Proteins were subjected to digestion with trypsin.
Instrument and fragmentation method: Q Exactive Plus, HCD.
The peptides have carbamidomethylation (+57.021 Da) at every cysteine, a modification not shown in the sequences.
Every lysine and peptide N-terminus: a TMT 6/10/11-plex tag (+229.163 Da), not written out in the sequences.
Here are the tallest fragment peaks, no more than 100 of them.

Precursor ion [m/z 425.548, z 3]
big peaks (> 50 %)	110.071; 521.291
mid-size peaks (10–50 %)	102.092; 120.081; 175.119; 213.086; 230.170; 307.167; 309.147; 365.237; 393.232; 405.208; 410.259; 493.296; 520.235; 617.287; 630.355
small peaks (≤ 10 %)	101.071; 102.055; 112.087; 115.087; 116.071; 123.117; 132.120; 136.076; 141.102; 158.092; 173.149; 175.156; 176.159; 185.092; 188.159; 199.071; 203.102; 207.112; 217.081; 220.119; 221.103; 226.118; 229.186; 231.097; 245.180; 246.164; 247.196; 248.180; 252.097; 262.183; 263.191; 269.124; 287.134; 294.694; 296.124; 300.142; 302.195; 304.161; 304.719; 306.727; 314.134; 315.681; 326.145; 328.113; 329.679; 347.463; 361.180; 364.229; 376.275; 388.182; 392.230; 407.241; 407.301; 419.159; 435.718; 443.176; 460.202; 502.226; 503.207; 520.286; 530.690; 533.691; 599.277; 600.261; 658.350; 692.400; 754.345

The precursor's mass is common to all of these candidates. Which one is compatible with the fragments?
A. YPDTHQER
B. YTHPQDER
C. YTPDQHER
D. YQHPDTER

Result: D, YQHPDTER. b and y ions matched: 3 for A, 3 for B, 3 for C and 12 for D.

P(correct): 99%
Explained peaks:
- 101.071: imm. Q
- 102.055: imm. E
- 110.071: imm. H
- 112.087: imm. R-NH3
- 136.076: imm. Y
- 158.092: y1-NH3
- 175.119: y1
- 185.092: internal-PD-CO
- 199.071: internal-DT-H2O
- 203.102: internal-TE-CO
- 213.086: internal-PD
- 217.081: internal-DT
- 230.170: cleaved tag
- 231.097: internal-TE
- 287.134: y2-NH3
- 296.124: internal-PDT-H2O
- 300.142: y5-H2O++
- 304.161: y2
- 309.147: y5++
- 314.134: internal-PDT
- 329.679: b3++
- 365.237: a1
- 388.182: y3-NH3
- 393.232: b1
- 405.208: y3
- 435.718: b5++
- 443.176: internal-PDTE
- 493.296: a2
- 502.226: y4-H2O
- 503.207: y4-NH3
- 520.235: y4
- 521.291: b2
- 599.277: y5-H2O
- 600.261: y5-NH3
- 617.287: y5
- 630.355: a3
- 658.350: b3
- 754.345: y6